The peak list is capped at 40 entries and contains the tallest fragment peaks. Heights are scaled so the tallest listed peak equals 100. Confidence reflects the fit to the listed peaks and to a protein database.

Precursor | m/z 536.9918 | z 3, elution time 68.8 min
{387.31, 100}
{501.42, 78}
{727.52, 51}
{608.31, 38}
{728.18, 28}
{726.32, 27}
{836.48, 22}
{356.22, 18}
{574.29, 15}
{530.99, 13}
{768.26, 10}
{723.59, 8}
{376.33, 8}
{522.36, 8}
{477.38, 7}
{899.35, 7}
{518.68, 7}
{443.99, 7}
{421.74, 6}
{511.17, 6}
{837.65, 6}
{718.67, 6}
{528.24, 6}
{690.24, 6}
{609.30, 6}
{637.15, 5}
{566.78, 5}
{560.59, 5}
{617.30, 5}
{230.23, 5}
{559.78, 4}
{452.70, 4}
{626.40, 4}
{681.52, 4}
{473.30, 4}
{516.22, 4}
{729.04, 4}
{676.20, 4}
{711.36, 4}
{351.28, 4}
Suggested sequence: (tmt)-K(tmt)ADIDMTK(tmt) (99%)
Modifications: a TMT 6/10/11-plex tag on the N-terminus, a TMT 6/10/11-plex tag on K1 and a TMT 6/10/11-plex tag on K8
Elemental formula: C62[13C]12H128N13[15N]3O20S
Calculated mass: 1607.9525 Da
Intensity explained: 54%
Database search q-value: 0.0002
Protein: 40S ribosomal protein S18 (PAPYR_10026, A0ABQ8U6V7)
Labelled peaks:
376.33: y1
387.31: b3^2+
443.99: b4^2+
477.38: y2
501.42: b5^2+
530.99: precursor-18^3+
566.78: b6^2+
608.31: y3
609.30: y3 isotope
617.30: b7^2+
723.59: y4
836.48: y5
837.65: y5 isotope

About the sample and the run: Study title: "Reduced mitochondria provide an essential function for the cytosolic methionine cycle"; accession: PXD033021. Organism(s): Paratrimastix pyriformis. Recorded for this sample: material: cells; tmt channels: differential centrifugation subcellular fractions (LOPIT). Enzyme used for proteolysis: trypsin. Spectra were recorded on Orbitrap Fusion using CID fragmentation. Fragment m/z values are accurate only to about 0.5.